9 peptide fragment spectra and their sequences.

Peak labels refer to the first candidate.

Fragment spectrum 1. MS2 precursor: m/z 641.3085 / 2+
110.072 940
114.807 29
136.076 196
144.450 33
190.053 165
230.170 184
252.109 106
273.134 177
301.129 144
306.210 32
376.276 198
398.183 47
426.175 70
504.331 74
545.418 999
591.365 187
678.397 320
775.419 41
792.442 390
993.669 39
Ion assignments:
  110.072 H immonium
  136.076 Y immonium
  190.053 b(1)
  230.170 whole tag
  252.109 int. HN
  273.134 int. YH-CO
  301.129 int. YH
  376.276 y(1)
  426.175 b(3)-CH4SO
  504.331 y(2)
  591.365 y(3)
  678.397 y(4)
  775.419 y(5)-NH3
  792.442 y(5)
Peptide call: [Acetyl]-M[Oxidation]YHNSSQK[TMT6plex]
Conf.: confident
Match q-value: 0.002; Taxon: Homo sapiens; Order not shown by the fragments: Y2-H3

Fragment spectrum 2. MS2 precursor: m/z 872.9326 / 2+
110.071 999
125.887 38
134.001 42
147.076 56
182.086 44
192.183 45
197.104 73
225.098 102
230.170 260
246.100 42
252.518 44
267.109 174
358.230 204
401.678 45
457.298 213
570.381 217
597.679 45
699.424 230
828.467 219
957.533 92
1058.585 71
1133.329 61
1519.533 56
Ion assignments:
  110.071 H immonium
  147.076 y(1)
  197.104 int. SH-CO
  225.098 int. SH
  230.170 whole tag
  267.109 int. HE
  358.230 b(1)
  457.298 b(2)
  570.381 b(3)
  699.424 b(4)
  828.467 b(5)
Peptide call: [TMT6plex]-QVIEEQTTSHESQ
Conf.: confident
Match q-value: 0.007; Taxon: Homo sapiens; Order not shown by the fragments: Q6-S12

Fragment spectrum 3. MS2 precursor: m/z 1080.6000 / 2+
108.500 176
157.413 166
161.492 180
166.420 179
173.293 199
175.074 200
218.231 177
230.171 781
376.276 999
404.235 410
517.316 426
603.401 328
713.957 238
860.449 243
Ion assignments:
  230.171 whole tag
  376.276 y(1)
  404.235 b(2)
  517.316 b(3)
  603.401 y(3)
  860.449 b(6)
Peptide call: [TMT6plex]-SSLIDDNNEINLNIK[TMT6plex]
Conf.: probable
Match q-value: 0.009; Taxon: Homo sapiens; Order not shown by the fragments: S1-S2, I4-D6, N7-L12, N13-I14

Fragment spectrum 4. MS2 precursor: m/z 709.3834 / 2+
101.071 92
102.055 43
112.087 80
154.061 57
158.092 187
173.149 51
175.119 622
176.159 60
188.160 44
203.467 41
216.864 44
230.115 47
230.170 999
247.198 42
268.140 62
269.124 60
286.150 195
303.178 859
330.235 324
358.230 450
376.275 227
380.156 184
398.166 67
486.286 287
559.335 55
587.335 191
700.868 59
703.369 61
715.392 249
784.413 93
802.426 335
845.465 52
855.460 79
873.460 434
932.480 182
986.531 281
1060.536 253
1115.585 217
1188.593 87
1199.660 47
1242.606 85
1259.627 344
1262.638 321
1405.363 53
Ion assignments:
  101.071 Q immonium
  102.055 E immonium
  112.087 R-NH3 immonium
  158.092 y(1)-NH3
  175.119 y(1)
  230.115 int. QT
  230.170 whole tag
  286.150 y(2)-NH3
  303.178 y(2)
  330.235 a(1)
  358.230 b(1)
  486.286 b(2)
  559.335 a(3)
  587.335 b(3)
  700.868 parent-NH3²⁺
  703.369 y(6)
  715.392 b(4)
  784.413 b(5)-H2O
  802.426 b(5)
  845.465 a(6)
  855.460 b(6)-H2O
  873.460 b(6)
  932.480 y(8)
  986.531 b(7)
  1060.536 y(9)
  1115.585 b(8)
Peptide call: [TMT6plex]-QQTQSALEQR
Conf.: confident
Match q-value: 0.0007; Taxon: Homo sapiens; Order not shown by the fragments: none

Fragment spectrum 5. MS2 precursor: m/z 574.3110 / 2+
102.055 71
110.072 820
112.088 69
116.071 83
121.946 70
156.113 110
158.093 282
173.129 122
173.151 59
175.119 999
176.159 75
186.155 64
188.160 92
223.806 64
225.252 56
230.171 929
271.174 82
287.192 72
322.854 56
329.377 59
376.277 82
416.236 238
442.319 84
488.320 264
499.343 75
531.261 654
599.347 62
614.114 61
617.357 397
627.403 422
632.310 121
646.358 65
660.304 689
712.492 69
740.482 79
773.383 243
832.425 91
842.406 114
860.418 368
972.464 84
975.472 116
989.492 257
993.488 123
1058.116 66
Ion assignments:
  102.055 E immonium
  112.088 R-NH3 immonium
  158.093 y(1)-NH3
  175.119 y(1)
  230.171 whole tag
  271.174 y(2)-NH3
  287.192 b(1)
  416.236 b(2)
  488.320 y(4)
  531.261 b(3)
  599.347 y(5)-H2O
  617.357 y(5)
  632.310 a(4)
  660.304 b(4)
  773.383 b(5)
  832.425 a(6)
  842.406 b(6)-H2O
  860.418 b(6)
Peptide call: [TMT6plex]-GEDELSLR
Conf.: confident
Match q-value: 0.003; Taxon: Homo sapiens; Order not shown by the fragments: none

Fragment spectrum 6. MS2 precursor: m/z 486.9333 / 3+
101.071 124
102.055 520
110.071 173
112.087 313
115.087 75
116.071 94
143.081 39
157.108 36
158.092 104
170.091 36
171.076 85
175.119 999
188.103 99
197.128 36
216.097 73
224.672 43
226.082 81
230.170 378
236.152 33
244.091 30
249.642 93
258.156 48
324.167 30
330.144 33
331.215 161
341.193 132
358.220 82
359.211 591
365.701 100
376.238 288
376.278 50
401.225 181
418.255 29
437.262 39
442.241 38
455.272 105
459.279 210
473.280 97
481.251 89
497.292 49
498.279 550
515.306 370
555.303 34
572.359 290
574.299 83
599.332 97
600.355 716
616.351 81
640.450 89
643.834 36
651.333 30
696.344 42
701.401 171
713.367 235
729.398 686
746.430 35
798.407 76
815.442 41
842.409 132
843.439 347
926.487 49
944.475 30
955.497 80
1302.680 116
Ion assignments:
  101.071 Q immonium
  102.055 E immonium
  112.087 R-NH3 immonium
  157.108 y(1)-H2O
  158.092 y(1)-NH3
  175.119 y(1)
  188.103 int. NT-CO
  216.097 int. NT
  226.082 int. EN-H2O
  230.170 whole tag
  244.091 int. EN
  249.642 y(4)-NH3²⁺
  258.156 y(4)²⁺
  331.215 y(2)
  341.193 int. PSR
  359.211 b(1)
  365.701 y(6)²⁺
  401.225 y(3)-NH3
  418.255 y(3)
  442.241 int. TPSR
  459.279 a(2)
  481.251 parent-NH3³⁺
  497.292 y(4)-H2O
  498.279 y(4)-NH3
  515.306 y(4)
  572.359 a(3)
  599.332 y(5)-NH3
  600.355 b(3)
  616.351 y(5)
  701.401 a(4)
  713.367 y(6)-NH3
  729.398 b(4)
  815.442 a(5)
  842.409 y(7)-NH3
  843.439 b(5)
  926.487 b(6)-H2O
  955.497 y(8)-NH3
Peptide call: [TMT6plex]-EQLENTPSRR
Conf.: confident
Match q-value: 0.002; Taxon: Homo sapiens; Order not shown by the fragments: Q2-L3

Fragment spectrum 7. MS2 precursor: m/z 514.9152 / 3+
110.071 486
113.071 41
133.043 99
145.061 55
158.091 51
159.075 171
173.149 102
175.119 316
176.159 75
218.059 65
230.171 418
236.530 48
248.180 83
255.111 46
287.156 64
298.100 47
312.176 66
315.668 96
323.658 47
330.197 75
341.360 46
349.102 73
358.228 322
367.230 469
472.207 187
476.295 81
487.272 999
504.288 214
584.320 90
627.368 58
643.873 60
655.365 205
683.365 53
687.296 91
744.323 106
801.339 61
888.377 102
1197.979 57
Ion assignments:
  110.071 H immonium
  133.043 C(cam) immonium
  145.061 int. SG
  158.091 y(1)-NH3
  159.075 int. AS
  175.119 y(1)
  230.171 whole tag
  312.176 y(2)
  358.228 b(1)
  472.207 y(3)
  487.272 b(2)
  584.320 b(3)
  627.368 a(4)
  655.365 b(4)
  687.296 y(6)
  744.323 y(7)
  801.339 y(8)
  888.377 y(9)
Peptide call: [TMT6plex]-QEPASGGGGTC[Carbamidomethyl]HR
Conf.: confident
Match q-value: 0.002; Taxon: Homo sapiens; Order not shown by the fragments: G8-T10

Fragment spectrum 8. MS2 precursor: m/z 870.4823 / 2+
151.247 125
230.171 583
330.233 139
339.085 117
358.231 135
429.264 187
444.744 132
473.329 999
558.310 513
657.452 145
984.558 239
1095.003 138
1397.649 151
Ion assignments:
  230.171 whole tag
  330.233 a(1)
  358.231 b(1)
  429.264 b(2)
  473.329 y(2)
  558.310 b(3)
  657.452 y(4)
  984.558 y(7)
Peptide call: [TMT6plex]-QAEPTPDDALPK[TMT6plex]
Conf.: confident
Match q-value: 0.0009; Taxon: Homo sapiens; Order not shown by the fragments: P4-T5, P6-D8, A9-L10, P11-K12

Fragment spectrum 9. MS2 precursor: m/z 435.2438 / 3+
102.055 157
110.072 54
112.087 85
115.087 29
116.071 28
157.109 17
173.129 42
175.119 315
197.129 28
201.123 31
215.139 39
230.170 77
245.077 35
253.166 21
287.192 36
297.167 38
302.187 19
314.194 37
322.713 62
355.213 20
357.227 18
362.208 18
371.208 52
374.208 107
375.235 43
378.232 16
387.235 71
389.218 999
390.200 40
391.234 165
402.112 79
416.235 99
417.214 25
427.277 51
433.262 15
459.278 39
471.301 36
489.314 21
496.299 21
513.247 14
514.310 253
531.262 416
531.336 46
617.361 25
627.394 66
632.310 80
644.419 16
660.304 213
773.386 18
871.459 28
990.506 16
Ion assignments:
  102.055 E immonium
  112.087 R-NH3 immonium
  157.109 y(1)-H2O
  173.129 int. LS-CO
  175.119 y(1)
  201.123 int. LS
  230.170 whole tag
  245.077 int. ED
  287.192 b(1)
  314.194 y(2)-NH3
  322.713 y(5)²⁺
  357.227 int. SLR
  378.232 y(6)-H2O²⁺
  387.235 y(6)²⁺
  416.235 b(2)
  427.277 y(3)-NH3
  513.247 b(3)-H2O
  514.310 y(4)-NH3
  531.262 b(3)
  531.336 y(4)
  627.394 y(5)-NH3
  632.310 a(4)
  644.419 y(5)
  660.304 b(4)
  773.386 b(5)
  871.459 y(7)-NH3
Peptide call: [TMT6plex]-GEDELSLRR
Conf.: confident
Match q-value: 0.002; Taxon: Homo sapiens; Order not shown by the fragments: S6-R8

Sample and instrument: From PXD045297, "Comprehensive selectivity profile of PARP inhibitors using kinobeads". Sample organism: Homo sapiens. The proteins underwent trypsin digestion.